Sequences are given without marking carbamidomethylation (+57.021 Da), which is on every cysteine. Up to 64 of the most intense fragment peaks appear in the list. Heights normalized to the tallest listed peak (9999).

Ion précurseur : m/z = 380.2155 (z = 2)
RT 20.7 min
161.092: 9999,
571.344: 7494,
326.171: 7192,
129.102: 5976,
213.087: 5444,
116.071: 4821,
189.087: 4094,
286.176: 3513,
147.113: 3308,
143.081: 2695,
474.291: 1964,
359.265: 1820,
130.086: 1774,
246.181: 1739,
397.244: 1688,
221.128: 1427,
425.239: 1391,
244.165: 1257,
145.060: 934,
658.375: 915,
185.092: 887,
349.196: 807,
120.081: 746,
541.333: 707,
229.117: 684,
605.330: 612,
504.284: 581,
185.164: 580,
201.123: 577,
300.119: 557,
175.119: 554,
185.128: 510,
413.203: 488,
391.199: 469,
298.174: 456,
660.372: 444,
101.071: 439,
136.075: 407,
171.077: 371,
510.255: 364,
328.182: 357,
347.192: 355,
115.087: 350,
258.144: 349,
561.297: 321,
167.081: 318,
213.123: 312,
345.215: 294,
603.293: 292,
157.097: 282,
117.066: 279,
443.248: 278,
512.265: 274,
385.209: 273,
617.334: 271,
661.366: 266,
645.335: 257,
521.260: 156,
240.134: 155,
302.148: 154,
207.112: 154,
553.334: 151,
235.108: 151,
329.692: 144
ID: TSPDLVK
Conf.: very high
Lower-ranked matches: none
Modified residues: none
Explained intensity: 71%
Bonds covered: 6 of 6
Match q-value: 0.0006
Taxon: Chlorella vulgaris
Ions assigned:
161.092: 9999 a2,
571.344: 7494 y5,
326.171: 7192 internal PDL,
129.102: 5976 y1-H2O,
213.087: 5444 internal PD,
116.071: 4821 ?,
189.087: 4094 b2,
286.176: 3513 y5^2,
147.113: 3308 y1,
143.081: 2695 ?,
474.291: 1964 y4,
359.265: 1820 y3,
130.086: 1774 y1-NH3,
246.181: 1739 y2,
397.244: 1688 ?,
221.128: 1427 ?,
425.239: 1391 internal PDLV,
244.165: 1257 ?,
145.060: 934 ?,
658.375: 915 y6,
185.092: 887 internal SP,
349.196: 807 ?,
120.081: 746 ?,
541.333: 707 ?,
229.117: 684 internal DL,
605.330: 612 ?,
504.284: 581 ?,
185.164: 580 ?,
201.123: 577 internal DL-CO,
300.119: 557 internal SPD,
175.119: 554 ?,
185.128: 510 ?,
413.203: 488 internal SPDL,
391.199: 469 ?,
298.174: 456 ?,
660.372: 444 ?,
101.071: 439 ?,
136.075: 407 ?,
171.077: 371 b2-H2O,
510.255: 364 ?,
328.182: 357 ?,
347.192: 355 ?,
115.087: 350 ?,
258.144: 349 a3,
561.297: 321 ?,
167.081: 318 internal SP-H2O,
213.123: 312 ?,
345.215: 294 ?,
603.293: 292 ?,
157.097: 282 internal SP-CO,
117.066: 279 ?,
443.248: 278 ?,
512.265: 274 ?,
385.209: 273 ?,
617.334: 271 ?,
661.366: 266 ?,
645.335: 257 ?,
521.260: 156 ?,
240.134: 155 ?,
302.148: 154 ?,
207.112: 154 ?,
553.334: 151 y5-H2O,
235.108: 151 ?,
329.692: 144 y6^2

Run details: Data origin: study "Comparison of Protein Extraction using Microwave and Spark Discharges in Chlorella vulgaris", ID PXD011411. Origin (species): Chlorella vulgaris. Proteins were digested with trypsin. The instrument in this experiment was Q Exactive; ions were fragmented by HCD.